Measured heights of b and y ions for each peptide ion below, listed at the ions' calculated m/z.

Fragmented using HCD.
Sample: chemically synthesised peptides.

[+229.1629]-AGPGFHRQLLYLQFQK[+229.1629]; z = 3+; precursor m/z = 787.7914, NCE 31
120.08 ... 162 (imm(F)),
301.21 ... 351 (b1),
358.23 ... 162 (b2),
376.28 ... 999 (y1),
476.77 ... 297 (b7(2+)),
504.33 ... 324 (y2),
512.30 ... 81 (b4),
540.80 ... 135 (b8(2+)),
597.34 ... 270 (b9(2+)),
651.40 ... 513 (y3),
653.88 ... 378 (b10(2+)),
659.37 ... 324 (b5),
735.41 ... 351 (b11(2+)),
779.46 ... 351 (y4),
791.96 ... 216 (b12(2+)),
796.43 ... 108 (b6)

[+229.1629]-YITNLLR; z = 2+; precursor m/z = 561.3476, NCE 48
175.12 ... 999 (y1),
288.20 ... 110 (y2),
365.23 ... 280 (y6(2+)),
393.23 ... 699 (b1),
401.29 ... 70 (y3),
506.32 ... 400 (b2),
515.33 ... 50 (y4),
607.37 ... 310 (b3),
616.38 ... 70 (y5),
721.41 ... 430 (b4),
729.46 ... 60 (y6),
834.49 ... 30 (b5)

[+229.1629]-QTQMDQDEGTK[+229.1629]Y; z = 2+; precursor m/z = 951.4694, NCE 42
358.23 ... 999 (b1),
459.28 ... 420 (b2),
539.34 ... 210 (y2),
587.34 ... 529 (b3),
640.39 ... 100 (y3),
697.41 ... 290 (y4),
718.38 ... 130 (b4),
826.45 ... 190 (y5),
833.40 ... 440 (b5),
941.48 ... 100 (y6),
961.46 ... 90 (b6),
1076.49 ... 140 (b7)

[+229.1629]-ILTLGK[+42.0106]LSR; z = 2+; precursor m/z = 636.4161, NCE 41
175.12 ... 919 (y1),
262.15 ... 180 (y2),
343.25 ... 999 (b1),
375.24 ... 90 (y3),
456.34 ... 539 (b2),
557.39 ... 490 (b3),
602.36 ... 190 (y5),
670.47 ... 230 (b4),
715.45 ... 200 (y6),
727.49 ... 280 (b5),
816.49 ... 250 (y7),
897.60 ... 220 (b6),
929.58 ... 400 (y8)

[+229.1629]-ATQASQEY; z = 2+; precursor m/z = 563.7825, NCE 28
182.08 ... 380 (y1),
311.12 ... 140 (y2),
402.26 ... 60 (b2),
439.18 ... 60 (y3),
530.31 ... 579 (b3),
601.35 ... 999 (b4),
688.38 ... 819 (b5),
816.44 ... 809 (b6),
945.48 ... 390 (b7)

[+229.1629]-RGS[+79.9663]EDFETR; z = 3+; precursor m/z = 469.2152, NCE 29
175.12 ... 190 (y1),
193.64 ... 30 (b1(2+)),
222.15 ... 40 (b2(2+)),
276.17 ... 999 (y2),
276.64 ... 30 (y4(2+)),
305.65 ... 200 (b3(2+)),
334.16 ... 20 (y5(2+)),
370.17 ... 50 (b4(2+)),
405.21 ... 140 (y3),
427.68 ... 649 (b5(2+)),
501.22 ... 150 (b6(2+)),
552.28 ... 440 (y4),
565.74 ... 649 (b7(2+)),
616.26 ... 40 (b8(2+)),
667.30 ... 150 (y5),
796.35 ... 130 (y6)

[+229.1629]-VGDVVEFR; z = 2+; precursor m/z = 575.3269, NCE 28
175.12 ... 250 (y1),
322.19 ... 999 (y2),
329.24 ... 120 (b1),
451.23 ... 20 (y3),
501.29 ... 340 (b3),
600.36 ... 130 (b4),
649.37 ... 190 (y5),
699.42 ... 140 (b5),
821.42 ... 40 (y7),
828.47 ... 380 (b6),
975.53 ... 20 (b7)

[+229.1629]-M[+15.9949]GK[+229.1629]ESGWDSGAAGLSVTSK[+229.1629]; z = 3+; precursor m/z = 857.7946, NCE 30
376.28 ... 230 (y1),
460.77 ... 77 (b4(2+)),
463.31 ... 384 (y2),
564.36 ... 845 (y3),
625.83 ... 154 (b7(2+)),
663.42 ... 461 (y4),
683.35 ... 999 (b8(2+)),
726.86 ... 154 (b9(2+)),
750.46 ... 999 (y5),
755.37 ... 230 (b10(2+)),
790.89 ... 615 (b11(2+)),
826.41 ... 768 (b12(2+)),
854.92 ... 615 (b13(2+)),
863.54 ... 230 (y6),
911.46 ... 615 (b14(2+)),
920.56 ... 845 (y7),
954.98 ... 307 (b15(2+)),
991.60 ... 461 (y8),
1004.51 ... 154 (b16(2+)),
1055.04 ... 77 (b17(2+)),
1062.64 ... 77 (y9),
1098.09 ... 154 (y18(2+)),
1119.66 ... 230 (y10),
1206.69 ... 615 (y11),
1321.72 ... 77 (y12)

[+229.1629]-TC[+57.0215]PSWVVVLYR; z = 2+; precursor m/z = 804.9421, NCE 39
175.12 ... 999 (y1),
331.22 ... 689 (b1),
338.18 ... 190 (y2),
451.27 ... 170 (y3),
491.25 ... 659 (b2),
550.33 ... 160 (y4),
649.40 ... 180 (y5),
675.33 ... 370 (b4),
748.47 ... 150 (y6),
861.41 ... 689 (b5),
934.55 ... 130 (y7),
960.48 ... 699 (b6),
1021.58 ... 120 (y8),
1059.55 ... 470 (b7),
1118.64 ... 649 (y9),
1158.62 ... 210 (b8),
1271.70 ... 80 (b9),
1278.67 ... 280 (y10)

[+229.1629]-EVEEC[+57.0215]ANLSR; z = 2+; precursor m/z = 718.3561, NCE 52
175.12 ... 709 (y1),
262.15 ... 150 (y2),
359.21 ... 999 (b1),
375.24 ... 60 (y3),
458.28 ... 470 (b2),
489.28 ... 30 (y4),
560.32 ... 60 (y5),
587.32 ... 559 (b3),
716.37 ... 310 (b4),
720.35 ... 40 (y6),
849.39 ... 60 (y7),
876.40 ... 100 (b5),
947.43 ... 20 (b6),
978.43 ... 10 (y8)

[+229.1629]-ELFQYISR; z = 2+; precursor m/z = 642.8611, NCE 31
175.12 ... 869 (y1),
262.15 ... 160 (y2),
359.21 ... 699 (b1),
375.24 ... 80 (y3),
472.30 ... 420 (b2),
538.30 ... 130 (y4),
619.37 ... 450 (b3),
666.36 ... 190 (y5),
747.42 ... 999 (b4),
813.43 ... 360 (y6),
910.49 ... 899 (b5),
926.51 ... 609 (y7),
1023.57 ... 400 (b6),
1110.60 ... 300 (b7)

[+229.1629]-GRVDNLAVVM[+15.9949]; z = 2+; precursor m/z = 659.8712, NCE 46
166.05 ... 671 (y1),
265.12 ... 164 (y2),
287.19 ... 45 (b1),
386.22 ... 999 (b5(2+)),
442.76 ... 611 (b6(2+)),
478.28 ... 775 (b7(2+)),
527.81 ... 75 (b8(2+)),
542.36 ... 45 (b3),
657.39 ... 507 (b4),
771.43 ... 433 (b5),
884.52 ... 343 (b6),
955.55 ... 447 (b7),
1054.62 ... 45 (b8)

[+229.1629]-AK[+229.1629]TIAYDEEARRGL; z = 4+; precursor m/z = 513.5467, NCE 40
132.10 ... 12 (y1),
189.12 ... 12 (y2),
251.17 ... 12 (y4(2+)),
286.68 ... 530 (y5(2+)),
301.21 ... 49 (b1),
329.74 ... 86 (b2(2+)),
345.22 ... 49 (y3),
351.21 ... 197 (y6(2+)),
380.26 ... 333 (b3(2+)),
415.73 ... 715 (y7(2+)),
436.80 ... 456 (b4(2+)),
472.32 ... 801 (b5(2+)),
473.24 ... 25 (y8(2+)),
553.85 ... 197 (b6(2+)),
554.77 ... 25 (y9(2+)),
569.65 ... 25 (b11(3+)),
572.36 ... 12 (y5),
584.33 ... 25 (y13(3+)),
590.29 ... 74 (y10(2+)),
611.37 ... 999 (b7(2+)),
646.83 ... 25 (y11(2+)),
675.89 ... 197 (b8(2+)),
697.36 ... 25 (y12(2+)),
740.41 ... 111 (b9(2+)),
775.93 ... 12 (b10(2+)),
830.45 ... 37 (y7),
943.63 ... 12 (b5)